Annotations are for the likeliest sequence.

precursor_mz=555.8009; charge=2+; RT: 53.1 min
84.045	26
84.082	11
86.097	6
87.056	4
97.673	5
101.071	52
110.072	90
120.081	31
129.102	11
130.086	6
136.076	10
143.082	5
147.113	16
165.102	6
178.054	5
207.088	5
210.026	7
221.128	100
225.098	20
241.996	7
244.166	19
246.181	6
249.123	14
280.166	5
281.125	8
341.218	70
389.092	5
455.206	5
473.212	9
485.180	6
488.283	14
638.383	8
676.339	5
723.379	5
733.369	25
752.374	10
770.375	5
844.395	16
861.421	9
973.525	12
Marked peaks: 221.128: TF-CO internal, 110.072: imm. H, 341.218: y3, 120.081: imm. F, 225.098: b2, 244.166: y2, 147.113: y1, 249.123: TF internal, 973.525: y9, 129.102: y1-H2O, 84.082: imm. K-NH3, 752.374: b7-H2O, 473.212: b4, 638.383: y6, 130.086: y1-NH3, 770.375: b7, 455.206: b4-H2O, 207.088: b2-H2O
Likeliest peptide: HSTFPVTPPK
Assignment confidence: 99%
Calculated mass: 1109.5869 Da | Bonds covered: 6 of 9

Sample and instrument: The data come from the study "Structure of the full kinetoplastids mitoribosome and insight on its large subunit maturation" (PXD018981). Organisms in this study: Leishmania tarentolae and Trypanosoma cruzi cruzi. Proteins were cut into peptides with trypsin. Mass spectrometer Q Exactive, fragmentation HCD.